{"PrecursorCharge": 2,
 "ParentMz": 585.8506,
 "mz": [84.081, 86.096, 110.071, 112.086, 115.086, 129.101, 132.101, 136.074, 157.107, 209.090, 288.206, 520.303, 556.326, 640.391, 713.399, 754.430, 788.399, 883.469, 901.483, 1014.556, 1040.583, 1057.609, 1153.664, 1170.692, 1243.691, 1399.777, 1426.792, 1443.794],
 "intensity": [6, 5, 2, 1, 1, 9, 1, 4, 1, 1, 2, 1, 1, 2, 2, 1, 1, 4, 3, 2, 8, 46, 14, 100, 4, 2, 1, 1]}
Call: unidentified
Precursor neutral mass: 1169.687 Da

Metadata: Sample species: Homo sapiens. Sample conditions: material: leukemic blasts; clinical group: acute myeloid leukemia; extract: MHC class I peptides. The peptides were not produced by a protease digestion step. The spectra were recorded on Q Exactive HF.